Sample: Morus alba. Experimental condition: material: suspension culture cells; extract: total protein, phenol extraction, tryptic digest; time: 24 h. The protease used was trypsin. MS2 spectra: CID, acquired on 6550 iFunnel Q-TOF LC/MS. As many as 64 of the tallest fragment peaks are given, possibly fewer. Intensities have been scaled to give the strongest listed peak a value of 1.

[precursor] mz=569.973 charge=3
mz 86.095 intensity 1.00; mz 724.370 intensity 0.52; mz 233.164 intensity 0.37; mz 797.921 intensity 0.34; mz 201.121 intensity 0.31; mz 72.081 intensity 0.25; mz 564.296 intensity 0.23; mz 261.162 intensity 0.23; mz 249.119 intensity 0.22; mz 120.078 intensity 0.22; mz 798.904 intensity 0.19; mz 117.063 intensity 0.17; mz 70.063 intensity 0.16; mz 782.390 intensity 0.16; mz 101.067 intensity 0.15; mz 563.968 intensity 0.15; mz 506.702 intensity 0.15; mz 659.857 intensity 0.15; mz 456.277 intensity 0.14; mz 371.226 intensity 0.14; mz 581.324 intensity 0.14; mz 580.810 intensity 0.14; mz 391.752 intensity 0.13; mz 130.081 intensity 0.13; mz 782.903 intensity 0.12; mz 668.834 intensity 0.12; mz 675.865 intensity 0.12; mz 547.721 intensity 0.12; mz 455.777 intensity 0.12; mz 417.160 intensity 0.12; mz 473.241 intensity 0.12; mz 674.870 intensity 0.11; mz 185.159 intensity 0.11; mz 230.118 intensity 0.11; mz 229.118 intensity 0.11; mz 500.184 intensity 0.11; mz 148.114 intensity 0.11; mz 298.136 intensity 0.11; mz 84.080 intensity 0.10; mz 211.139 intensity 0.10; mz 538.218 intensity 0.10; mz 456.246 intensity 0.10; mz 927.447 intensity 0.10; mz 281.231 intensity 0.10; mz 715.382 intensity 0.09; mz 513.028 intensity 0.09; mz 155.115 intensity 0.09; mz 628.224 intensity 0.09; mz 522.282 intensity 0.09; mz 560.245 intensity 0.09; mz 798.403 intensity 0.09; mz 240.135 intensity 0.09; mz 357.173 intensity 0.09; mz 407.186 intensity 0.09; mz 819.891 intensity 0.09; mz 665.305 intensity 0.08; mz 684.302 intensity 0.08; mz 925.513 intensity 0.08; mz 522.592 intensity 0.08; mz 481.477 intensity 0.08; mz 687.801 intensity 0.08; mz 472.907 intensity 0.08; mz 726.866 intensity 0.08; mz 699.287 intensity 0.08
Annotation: {"70.06": "imm. P", "84.08": "imm. K-NH3", "86.10": "imm. L/I", "233.16": "a(2)", "261.16": "b(2)", "563.97": "precursor-H2O+++", "564.30": "precursor-NH3+++", "580.81": "y(10)++", "659.86": "y(12)++", "715.38": "y(13)-H2O++", "724.37": "y(13)++", "797.92": "y(14)++"}
Interpretation: LFEGTPEQMLSSLKK (90%)
Modified residues: none
Molecular formula: C76H126N18O24S
Matched intensity: 36%
Protein match: hydroxyacylglutathione hydrolase (L484_016149, W9QKZ5)